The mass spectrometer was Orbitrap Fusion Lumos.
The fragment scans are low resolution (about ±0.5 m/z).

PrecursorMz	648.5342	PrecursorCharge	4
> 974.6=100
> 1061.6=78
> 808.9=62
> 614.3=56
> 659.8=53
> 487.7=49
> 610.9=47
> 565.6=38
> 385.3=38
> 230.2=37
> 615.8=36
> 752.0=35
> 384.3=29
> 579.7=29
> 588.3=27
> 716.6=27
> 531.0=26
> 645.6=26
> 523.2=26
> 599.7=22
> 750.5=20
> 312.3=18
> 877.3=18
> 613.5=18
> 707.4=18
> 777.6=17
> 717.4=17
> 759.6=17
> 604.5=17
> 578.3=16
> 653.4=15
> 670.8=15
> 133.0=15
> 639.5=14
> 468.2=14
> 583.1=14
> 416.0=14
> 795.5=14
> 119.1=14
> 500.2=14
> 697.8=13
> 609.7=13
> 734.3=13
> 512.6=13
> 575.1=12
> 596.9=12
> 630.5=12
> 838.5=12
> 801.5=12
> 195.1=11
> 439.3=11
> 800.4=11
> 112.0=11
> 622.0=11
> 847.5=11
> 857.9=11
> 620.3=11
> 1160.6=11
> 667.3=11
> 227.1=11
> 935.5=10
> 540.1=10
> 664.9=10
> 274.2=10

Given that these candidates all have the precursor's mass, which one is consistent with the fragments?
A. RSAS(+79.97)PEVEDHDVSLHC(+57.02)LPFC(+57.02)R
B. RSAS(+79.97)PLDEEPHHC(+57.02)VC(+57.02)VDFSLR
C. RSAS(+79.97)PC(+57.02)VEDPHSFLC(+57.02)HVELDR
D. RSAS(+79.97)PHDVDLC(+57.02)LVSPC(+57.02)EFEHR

D, peptide RSAS(+79.97)PHDVDLC(+57.02)LVSPC(+57.02)EFEHR.

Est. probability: 85%
Other contenders: RS(+79.97)ASPHDVDLC(+57.02)LVSPC(+57.02)EFEHR 15%
Fragment assignments, assuming the first: 312.3 -> y2, 588.3 -> y4, 877.3 -> y6, 439.3 -> y6²⁺, 974.6 -> y7, 487.7 -> y7²⁺, 1061.6 -> y8, 1160.6 -> y9, 659.8 -> b11²⁺, 857.9 -> b15²⁺, 384.3 -> b4-H3PO4, 531.0 -> b10-H3PO4²⁺, 610.9 -> b11-H3PO4²⁺, 707.4 -> b12-H2O²⁺, 716.6 -> b12²⁺ or b6